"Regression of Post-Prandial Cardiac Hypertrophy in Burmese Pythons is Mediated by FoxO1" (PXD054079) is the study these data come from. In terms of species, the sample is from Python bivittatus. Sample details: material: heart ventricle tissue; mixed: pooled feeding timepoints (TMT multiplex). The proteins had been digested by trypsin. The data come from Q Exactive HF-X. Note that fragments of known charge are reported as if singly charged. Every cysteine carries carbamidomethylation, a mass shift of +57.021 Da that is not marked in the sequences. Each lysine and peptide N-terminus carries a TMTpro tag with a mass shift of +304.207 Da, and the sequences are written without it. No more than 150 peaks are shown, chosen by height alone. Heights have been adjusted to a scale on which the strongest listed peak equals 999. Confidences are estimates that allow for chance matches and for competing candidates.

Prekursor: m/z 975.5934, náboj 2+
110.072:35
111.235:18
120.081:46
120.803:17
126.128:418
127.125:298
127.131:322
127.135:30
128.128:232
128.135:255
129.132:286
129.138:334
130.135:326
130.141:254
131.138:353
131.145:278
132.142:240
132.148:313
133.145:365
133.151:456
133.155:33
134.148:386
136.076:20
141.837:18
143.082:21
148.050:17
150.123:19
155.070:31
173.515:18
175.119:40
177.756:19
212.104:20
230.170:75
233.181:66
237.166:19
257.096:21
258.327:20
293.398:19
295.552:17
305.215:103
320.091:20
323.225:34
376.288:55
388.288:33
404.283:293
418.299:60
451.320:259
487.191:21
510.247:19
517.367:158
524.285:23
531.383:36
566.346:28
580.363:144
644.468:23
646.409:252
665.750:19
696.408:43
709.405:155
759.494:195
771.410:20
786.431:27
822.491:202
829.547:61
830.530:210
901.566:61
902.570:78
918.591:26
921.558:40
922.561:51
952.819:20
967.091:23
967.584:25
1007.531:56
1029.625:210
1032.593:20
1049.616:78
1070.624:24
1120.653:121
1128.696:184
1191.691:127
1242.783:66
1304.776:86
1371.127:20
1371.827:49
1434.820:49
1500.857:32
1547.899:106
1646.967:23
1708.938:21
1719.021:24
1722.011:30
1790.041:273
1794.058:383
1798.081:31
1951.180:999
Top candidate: VLELAAQVLEEK (99%)
Mods: only the fixed ones | Share of listed intensity explained: 70% | Cleavages seen: 11 of 11 | Protein match: Calsequestrin (CASQ2, A0A9F2WK48) | Position in protein: 76-87 | Neutral mass: 1949.172 Da
Peak assignments: 451.320 is y1 | 580.363 is y2 | 709.405 is y3 | 822.491 is y4 | 921.558 is y5 | 1049.616 is y6 | 1120.653 is y7 | 1191.691 is y8 | 1304.776 is y9 | 404.283 is b1 | 517.367 is b2 | 646.409 is b3 | 759.494 is b4 | 830.530 is b5 | 901.566 is b6 | 1029.625 is b7 | 1128.696 is b8 | 1032.593 is y6-NH3 | 376.288 is a1 | 143.082 is internal AA | 305.215 is intact tag | 126.128 is tag reporter | 127.125 is tag reporter | 127.131 is tag reporter | 127.135 is tag reporter | 128.128 is tag reporter | 128.135 is tag reporter | 129.132 is tag reporter | 129.138 is tag reporter | 130.135 is tag reporter | 130.141 is tag reporter | 131.138 is tag reporter | 131.145 is tag reporter | 132.142 is tag reporter | 132.148 is tag reporter | 133.145 is tag reporter | 133.151 is tag reporter | 133.155 is tag reporter | 134.148 is tag reporter